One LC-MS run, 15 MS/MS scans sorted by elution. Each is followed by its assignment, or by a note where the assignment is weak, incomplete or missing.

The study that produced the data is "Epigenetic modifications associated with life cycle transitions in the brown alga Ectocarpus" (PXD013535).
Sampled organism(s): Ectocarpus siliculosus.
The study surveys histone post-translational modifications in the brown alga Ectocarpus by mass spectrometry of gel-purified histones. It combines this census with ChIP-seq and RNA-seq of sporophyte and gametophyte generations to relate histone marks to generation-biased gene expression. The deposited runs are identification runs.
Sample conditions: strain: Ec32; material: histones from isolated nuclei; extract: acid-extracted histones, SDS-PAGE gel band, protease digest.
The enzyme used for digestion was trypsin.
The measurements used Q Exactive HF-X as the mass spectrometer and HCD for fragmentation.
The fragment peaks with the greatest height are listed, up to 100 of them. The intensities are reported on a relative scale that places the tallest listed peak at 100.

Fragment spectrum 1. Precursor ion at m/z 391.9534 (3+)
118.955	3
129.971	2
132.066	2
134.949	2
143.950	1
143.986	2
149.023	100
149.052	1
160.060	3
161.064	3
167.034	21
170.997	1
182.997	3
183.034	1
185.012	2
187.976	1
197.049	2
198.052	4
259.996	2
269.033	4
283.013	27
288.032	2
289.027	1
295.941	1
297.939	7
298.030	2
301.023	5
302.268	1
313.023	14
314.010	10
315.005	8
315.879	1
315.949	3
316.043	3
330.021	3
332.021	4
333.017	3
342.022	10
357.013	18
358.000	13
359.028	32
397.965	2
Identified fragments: none made
Proposed peptide: unassigned

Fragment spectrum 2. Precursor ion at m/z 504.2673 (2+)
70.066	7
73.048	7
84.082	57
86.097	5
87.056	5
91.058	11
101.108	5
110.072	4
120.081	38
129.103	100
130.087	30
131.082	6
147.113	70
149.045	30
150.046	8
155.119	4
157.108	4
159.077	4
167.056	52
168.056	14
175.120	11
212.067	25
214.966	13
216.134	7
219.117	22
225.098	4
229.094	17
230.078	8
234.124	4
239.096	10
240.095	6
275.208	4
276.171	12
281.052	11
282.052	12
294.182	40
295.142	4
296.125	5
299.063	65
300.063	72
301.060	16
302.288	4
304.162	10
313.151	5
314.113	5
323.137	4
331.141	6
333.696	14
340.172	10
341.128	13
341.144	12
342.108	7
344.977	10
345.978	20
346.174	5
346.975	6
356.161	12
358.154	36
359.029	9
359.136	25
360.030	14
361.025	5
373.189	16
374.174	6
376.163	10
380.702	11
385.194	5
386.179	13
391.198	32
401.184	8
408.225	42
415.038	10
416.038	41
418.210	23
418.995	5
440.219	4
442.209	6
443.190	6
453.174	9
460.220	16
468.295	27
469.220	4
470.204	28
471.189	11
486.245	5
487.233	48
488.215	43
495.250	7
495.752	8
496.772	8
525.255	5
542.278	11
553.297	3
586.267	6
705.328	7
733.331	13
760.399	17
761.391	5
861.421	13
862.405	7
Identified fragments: 84.082 [imm K-NH3] | 87.056 [a1] | 101.108 [imm K] | 120.081 [imm F] | 129.103 [y1-H2O] | 130.087 [y1-NH3] | 147.113 [y1] | 212.067 [b2-H2O] | 230.078 [b2] | 275.208 [y2] | 386.179 [b3] | 495.752 [parent-NH3^2+] | 586.267 [b5] | 733.331 [b6] | 861.421 [b7]
Proposed peptide: NDREAFKK (0.45)

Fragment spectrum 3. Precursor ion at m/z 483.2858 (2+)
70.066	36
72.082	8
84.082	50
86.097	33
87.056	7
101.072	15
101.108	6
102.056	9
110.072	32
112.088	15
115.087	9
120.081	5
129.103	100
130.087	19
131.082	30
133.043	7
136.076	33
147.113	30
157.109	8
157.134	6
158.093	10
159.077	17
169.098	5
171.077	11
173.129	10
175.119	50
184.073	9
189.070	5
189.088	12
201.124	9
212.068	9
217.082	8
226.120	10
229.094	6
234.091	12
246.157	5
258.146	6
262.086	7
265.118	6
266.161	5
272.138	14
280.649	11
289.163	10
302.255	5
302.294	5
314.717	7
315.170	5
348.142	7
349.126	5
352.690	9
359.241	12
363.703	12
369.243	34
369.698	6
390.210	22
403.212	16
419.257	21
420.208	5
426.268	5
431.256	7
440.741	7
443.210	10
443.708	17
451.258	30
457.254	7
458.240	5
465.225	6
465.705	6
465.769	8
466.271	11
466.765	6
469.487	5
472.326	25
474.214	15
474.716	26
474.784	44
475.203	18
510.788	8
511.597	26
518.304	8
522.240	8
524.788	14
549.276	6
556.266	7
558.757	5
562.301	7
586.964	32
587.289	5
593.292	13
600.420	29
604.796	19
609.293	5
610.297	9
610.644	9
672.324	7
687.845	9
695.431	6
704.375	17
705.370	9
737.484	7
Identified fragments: 84.082 [imm K-NH3] | 86.097 [imm L/I] | 87.056 [a1] | 101.108 [imm K] | 110.072 [imm H] | 112.088 [imm R-NH3] | 157.109 [y1-H2O] | 158.093 [y1-NH3] | 175.119 [y1] | 212.068 [b2-NH3] | 229.094 [b2] | 246.157 [y2] | 348.142 [b3-H2O] | 349.126 [b3-NH3] | 359.241 [y3] | 369.243 [y6^2+] | 426.268 [y7^2+] | 472.326 [y4] | 600.420 [y5] | 737.484 [y6]
Proposed peptide: NNHKLLAR (0.98)

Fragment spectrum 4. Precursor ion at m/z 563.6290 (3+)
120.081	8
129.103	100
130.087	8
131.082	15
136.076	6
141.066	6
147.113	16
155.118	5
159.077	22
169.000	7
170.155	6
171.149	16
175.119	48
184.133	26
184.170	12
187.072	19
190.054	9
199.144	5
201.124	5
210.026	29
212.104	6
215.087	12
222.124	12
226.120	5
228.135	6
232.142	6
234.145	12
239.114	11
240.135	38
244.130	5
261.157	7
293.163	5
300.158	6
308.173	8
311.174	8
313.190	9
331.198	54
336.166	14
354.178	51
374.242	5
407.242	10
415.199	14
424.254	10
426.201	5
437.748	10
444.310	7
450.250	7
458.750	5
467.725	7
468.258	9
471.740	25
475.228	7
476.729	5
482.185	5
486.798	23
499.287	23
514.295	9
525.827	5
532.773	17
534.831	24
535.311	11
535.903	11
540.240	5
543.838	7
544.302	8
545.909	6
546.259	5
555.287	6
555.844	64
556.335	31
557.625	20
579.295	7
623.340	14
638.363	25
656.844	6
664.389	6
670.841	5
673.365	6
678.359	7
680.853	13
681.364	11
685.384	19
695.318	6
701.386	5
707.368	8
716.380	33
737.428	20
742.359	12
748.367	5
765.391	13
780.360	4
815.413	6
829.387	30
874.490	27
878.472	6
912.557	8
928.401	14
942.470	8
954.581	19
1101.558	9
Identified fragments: none made
Proposed peptide: no reliable match

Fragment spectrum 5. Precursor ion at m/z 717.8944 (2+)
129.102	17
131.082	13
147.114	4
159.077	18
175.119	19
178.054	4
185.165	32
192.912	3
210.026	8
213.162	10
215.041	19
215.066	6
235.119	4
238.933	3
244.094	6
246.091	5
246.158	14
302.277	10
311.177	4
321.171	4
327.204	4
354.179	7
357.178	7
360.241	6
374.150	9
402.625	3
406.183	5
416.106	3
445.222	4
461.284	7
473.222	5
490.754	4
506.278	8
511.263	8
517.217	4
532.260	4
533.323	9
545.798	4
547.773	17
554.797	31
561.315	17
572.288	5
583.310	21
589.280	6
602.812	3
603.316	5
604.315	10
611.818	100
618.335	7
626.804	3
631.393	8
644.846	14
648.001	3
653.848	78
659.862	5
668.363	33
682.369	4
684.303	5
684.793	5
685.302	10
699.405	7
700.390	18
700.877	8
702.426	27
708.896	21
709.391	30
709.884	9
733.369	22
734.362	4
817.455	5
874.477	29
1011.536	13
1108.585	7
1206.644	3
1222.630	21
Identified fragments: 175.119 [y1] | 185.165 [a2] | 213.162 [b2] | 246.158 [y2] | 327.204 [b3] | 554.797 [y10^2+] | 602.812 [y11-H2O^2+] | 611.818 [y11^2+] | 708.896 [parent-H2O^2+] | 1108.585 [y10] | 1222.630 [y11]
Proposed peptide: LVNGYAIRSNTAR (0.45)

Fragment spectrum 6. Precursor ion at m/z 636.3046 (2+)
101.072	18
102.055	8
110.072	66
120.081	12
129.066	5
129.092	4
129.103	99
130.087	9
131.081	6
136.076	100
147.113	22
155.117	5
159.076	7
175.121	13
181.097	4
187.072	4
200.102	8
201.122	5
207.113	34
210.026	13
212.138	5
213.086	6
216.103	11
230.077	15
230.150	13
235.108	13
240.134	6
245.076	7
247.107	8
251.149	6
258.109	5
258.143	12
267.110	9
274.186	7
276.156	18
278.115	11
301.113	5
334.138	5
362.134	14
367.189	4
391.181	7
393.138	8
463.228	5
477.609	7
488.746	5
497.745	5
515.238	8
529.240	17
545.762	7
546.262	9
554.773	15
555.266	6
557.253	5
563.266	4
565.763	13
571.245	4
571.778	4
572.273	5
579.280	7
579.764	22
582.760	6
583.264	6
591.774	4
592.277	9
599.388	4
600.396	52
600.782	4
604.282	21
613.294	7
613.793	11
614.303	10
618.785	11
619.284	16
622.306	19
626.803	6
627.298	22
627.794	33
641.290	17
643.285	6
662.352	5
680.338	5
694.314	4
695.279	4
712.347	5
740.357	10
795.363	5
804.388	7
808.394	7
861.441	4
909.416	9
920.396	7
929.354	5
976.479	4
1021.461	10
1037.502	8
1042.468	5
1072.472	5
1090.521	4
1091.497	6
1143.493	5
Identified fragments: none made
Proposed peptide: none found

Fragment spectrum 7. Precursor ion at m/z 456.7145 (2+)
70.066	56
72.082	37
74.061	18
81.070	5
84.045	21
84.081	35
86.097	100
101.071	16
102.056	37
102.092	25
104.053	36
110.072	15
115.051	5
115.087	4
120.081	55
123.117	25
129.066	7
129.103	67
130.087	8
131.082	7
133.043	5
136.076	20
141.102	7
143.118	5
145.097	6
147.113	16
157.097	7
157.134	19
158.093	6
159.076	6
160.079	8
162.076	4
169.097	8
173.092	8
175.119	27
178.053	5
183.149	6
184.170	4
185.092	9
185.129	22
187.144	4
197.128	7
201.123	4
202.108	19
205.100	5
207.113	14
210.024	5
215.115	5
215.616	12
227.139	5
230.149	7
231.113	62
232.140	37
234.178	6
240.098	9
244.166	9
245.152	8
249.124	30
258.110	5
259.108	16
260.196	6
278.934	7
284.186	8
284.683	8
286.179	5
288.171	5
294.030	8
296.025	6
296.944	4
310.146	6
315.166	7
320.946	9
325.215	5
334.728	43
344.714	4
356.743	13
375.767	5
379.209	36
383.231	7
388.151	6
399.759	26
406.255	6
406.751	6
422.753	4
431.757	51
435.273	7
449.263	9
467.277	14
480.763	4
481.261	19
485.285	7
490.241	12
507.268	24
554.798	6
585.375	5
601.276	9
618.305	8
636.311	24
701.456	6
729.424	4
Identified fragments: 84.045 [imm E-H2O] | 101.071 [imm Q] | 102.056 [a1] | 120.081 [imm F] | 158.093 [y1-NH3] | 175.119 [y1] | 215.115 [y2-NH3] | 232.140 [y2] | 249.124 [a2] | 259.108 [b2-H2O] | 310.146 [y5-NH3^2+] | 379.209 [y3] | 388.151 [b3-H2O] | 490.241 [y4-NH3] | 507.268 [y4] | 618.305 [y5-H2O] | 636.311 [y5]
Proposed peptide: EFEQFGR (0.95)

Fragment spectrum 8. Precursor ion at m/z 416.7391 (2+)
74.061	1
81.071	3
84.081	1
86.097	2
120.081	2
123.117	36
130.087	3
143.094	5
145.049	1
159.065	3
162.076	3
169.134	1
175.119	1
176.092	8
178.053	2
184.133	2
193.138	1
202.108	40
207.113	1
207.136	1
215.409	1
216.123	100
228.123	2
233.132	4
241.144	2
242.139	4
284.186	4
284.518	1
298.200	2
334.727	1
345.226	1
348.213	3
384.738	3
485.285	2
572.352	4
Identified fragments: 86.097 [imm L/I] | 175.119 [y1] | 233.132 [a2] | 345.226 [y3] | 384.738 [parent-CH4SO^2+] | 572.352 [y6]
Proposed peptide: M[Oxidation]LGGILGR (0.35)

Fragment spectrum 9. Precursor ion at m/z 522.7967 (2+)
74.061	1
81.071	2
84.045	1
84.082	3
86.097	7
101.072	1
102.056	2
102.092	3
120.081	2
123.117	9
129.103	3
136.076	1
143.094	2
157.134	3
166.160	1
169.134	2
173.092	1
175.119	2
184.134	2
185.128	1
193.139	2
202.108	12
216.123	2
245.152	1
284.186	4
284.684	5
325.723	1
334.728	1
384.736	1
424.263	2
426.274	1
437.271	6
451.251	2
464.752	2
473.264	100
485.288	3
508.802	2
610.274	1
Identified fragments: none made
Proposed peptide: unknown

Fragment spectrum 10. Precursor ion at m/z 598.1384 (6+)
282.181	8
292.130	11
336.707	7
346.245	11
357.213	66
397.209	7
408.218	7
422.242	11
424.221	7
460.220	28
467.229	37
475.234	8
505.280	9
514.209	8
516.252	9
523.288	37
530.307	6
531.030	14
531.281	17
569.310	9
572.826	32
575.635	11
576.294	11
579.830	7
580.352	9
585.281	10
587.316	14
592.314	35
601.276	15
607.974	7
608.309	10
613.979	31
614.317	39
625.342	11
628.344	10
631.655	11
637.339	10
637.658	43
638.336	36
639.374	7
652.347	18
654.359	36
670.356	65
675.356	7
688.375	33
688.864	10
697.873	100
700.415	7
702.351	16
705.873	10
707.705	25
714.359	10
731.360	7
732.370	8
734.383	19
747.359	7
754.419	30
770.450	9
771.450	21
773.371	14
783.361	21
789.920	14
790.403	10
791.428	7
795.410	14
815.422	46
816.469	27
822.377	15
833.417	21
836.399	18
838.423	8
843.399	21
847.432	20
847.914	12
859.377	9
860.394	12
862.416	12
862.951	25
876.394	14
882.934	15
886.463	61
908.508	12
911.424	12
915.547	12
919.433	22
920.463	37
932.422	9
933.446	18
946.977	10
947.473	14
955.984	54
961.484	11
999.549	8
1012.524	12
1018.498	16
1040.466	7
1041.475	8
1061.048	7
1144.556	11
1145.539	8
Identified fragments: none made
Proposed peptide: unknown

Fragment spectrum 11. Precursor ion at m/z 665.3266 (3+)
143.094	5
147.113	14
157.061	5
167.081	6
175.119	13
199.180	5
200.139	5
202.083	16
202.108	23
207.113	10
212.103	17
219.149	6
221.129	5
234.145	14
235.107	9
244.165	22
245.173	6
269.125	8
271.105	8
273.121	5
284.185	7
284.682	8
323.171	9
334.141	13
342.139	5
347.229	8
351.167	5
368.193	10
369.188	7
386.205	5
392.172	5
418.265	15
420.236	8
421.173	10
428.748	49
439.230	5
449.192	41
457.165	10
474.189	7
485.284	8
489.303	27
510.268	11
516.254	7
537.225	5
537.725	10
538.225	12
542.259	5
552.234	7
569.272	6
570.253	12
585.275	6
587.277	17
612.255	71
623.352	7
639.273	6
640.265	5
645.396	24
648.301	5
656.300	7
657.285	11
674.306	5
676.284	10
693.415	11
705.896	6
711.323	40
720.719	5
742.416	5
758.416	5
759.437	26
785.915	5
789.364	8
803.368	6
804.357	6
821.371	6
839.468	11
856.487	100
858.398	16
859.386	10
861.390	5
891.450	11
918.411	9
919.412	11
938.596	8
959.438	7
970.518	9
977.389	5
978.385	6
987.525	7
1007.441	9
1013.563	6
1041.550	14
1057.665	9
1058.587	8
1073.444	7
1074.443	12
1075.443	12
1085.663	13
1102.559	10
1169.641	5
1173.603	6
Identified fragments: none made
Proposed peptide: unidentified

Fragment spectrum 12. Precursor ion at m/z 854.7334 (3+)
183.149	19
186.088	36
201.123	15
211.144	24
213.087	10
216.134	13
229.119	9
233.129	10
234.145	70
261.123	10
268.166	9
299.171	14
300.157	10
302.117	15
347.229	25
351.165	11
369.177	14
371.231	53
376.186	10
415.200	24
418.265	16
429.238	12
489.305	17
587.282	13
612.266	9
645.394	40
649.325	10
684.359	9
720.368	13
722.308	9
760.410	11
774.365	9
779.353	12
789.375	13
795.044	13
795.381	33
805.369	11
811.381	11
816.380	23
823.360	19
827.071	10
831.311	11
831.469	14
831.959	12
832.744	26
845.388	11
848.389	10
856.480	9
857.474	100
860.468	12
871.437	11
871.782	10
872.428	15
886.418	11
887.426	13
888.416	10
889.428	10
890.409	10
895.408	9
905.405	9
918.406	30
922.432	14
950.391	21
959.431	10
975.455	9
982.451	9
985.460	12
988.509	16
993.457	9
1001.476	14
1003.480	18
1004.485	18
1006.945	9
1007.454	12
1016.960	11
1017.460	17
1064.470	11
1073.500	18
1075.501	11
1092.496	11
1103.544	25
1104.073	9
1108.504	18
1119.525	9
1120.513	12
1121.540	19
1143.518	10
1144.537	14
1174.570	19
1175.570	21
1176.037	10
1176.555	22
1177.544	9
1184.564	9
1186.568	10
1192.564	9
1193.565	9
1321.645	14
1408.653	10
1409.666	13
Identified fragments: none made
Proposed peptide: no peptide assigned

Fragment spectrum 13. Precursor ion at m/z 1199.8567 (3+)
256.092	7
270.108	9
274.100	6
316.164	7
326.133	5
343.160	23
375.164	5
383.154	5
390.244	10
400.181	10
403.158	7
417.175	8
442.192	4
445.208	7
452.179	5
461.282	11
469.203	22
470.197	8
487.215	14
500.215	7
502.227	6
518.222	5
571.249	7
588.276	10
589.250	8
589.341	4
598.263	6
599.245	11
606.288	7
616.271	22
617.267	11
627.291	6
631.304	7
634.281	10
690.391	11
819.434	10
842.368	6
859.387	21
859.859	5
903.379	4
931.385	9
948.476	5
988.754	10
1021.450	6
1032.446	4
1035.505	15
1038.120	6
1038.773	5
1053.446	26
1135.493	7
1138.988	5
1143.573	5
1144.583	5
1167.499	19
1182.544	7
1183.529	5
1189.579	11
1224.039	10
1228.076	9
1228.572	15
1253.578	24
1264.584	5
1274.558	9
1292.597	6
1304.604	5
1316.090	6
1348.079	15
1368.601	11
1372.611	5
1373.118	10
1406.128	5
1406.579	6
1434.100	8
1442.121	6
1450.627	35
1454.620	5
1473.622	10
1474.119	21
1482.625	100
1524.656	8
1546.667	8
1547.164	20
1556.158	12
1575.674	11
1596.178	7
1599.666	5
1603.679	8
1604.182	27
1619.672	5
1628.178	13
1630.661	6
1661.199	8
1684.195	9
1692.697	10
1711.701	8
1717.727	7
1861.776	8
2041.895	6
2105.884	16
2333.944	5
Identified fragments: none made
Proposed peptide: no peptide assigned

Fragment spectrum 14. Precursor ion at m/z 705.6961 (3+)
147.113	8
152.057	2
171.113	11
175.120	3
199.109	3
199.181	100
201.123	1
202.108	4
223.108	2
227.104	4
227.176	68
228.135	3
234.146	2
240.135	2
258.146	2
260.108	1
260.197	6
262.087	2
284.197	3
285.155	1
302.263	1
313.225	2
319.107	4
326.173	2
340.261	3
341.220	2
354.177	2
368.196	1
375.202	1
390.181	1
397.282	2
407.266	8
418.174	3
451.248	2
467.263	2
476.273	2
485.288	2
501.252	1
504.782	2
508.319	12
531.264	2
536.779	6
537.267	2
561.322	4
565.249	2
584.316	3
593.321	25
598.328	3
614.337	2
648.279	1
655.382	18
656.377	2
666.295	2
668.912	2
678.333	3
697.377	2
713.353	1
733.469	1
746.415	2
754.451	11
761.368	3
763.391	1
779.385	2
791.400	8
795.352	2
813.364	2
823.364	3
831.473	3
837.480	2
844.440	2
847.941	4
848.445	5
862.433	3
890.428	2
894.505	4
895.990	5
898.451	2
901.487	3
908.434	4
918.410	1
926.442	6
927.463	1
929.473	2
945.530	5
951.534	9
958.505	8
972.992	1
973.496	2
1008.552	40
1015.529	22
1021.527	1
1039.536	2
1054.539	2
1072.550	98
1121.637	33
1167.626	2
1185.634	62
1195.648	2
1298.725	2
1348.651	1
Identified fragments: 147.113 [y1] | 171.113 [b2] | 234.146 [y2] | 240.135 [b3-H2O] | 258.146 [b3] | 598.328 [y10^2+] | 713.353 [y12^2+] | 791.400 [y14^2+] | 847.941 [y15^2+] | 848.445 [y15^2+ isotope] | 929.473 [y16^2+] | 972.992 [y17^2+] | 973.496 [y17^2+ isotope] | 1195.648 [y10]
Proposed peptide: GLSYLGVDDPDRLFGYLSK (0.80)
Another precursor seems to contribute: LIIGGGM[Oxidation]VFTFLK [z=2] - 227.176 [b2] | 260.197 [y2] | 340.261 [b3] | 397.282 [b4] | 407.266 [y3] | 655.382 [y5] | 754.451 [y6] | 901.487 [y7] | 958.505 [y8] | 1015.529 [y9] | 1072.550 [y10] | 1185.634 [y11] | 1298.725 [y12]

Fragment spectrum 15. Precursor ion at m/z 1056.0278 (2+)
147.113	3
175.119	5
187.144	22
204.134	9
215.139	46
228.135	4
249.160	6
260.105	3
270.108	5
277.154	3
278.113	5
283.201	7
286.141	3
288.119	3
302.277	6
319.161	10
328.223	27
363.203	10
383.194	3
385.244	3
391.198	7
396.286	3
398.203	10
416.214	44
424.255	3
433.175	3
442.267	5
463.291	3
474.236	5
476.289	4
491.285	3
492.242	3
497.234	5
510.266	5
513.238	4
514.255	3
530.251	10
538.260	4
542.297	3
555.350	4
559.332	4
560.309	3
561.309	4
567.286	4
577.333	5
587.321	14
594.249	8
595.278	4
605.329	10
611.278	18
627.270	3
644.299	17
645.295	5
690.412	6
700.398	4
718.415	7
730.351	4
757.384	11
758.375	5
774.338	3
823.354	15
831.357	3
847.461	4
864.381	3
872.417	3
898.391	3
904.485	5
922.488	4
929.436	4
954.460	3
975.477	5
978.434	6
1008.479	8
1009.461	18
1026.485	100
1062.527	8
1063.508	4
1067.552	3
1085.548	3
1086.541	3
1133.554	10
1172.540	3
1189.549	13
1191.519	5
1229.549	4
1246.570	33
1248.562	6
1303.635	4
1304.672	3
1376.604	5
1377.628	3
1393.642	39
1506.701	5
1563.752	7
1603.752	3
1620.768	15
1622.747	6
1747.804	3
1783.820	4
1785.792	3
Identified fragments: none made
Proposed peptide: no confident match